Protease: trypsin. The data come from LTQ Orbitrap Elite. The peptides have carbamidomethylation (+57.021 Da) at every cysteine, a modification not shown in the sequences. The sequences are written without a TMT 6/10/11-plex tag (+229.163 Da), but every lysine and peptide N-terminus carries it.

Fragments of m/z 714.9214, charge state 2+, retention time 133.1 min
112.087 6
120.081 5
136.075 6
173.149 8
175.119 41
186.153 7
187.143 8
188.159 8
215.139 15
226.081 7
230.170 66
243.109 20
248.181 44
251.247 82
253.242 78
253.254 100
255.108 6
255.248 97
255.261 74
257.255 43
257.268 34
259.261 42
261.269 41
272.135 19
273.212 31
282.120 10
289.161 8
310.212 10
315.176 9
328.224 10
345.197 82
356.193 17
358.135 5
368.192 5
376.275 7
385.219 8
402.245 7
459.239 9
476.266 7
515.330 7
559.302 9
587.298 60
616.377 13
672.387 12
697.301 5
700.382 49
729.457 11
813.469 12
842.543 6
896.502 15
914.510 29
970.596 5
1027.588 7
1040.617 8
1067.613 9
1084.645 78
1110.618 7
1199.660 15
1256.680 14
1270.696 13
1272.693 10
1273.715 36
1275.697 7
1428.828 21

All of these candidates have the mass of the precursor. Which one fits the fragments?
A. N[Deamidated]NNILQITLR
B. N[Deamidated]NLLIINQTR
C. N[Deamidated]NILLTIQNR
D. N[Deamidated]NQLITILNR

Answer: D, N[Deamidated]NQLITILNR. Count of matched b and y ions: 5 for A, 5 for B, 6 for C and 16 for D.

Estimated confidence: 0.99
Peak assignments: b1 = 345.197, y9 = 1084.645, intact tag = 230.170, b3 = 587.298, b4 = 700.382, y1 = 175.119, b6 = 914.510, precursor = 1428.828, y2-NH3 = 272.135, internal-NQL = 356.193, b6-H2O = 896.502, y5 = 616.377, b5 = 813.469, a4 = 672.387, y6 = 729.457, internal-LIT-H2O = 310.212, internal-LIT = 328.224, a3 = 559.302, y9-NH3 = 1067.613, b2 = 459.239, y2 = 289.161, y3-NH3 = 385.219, y4 = 515.330, y3 = 402.245, b7 = 1027.588, immonium R-NH3 = 112.087, y7 = 842.543, y8 = 970.596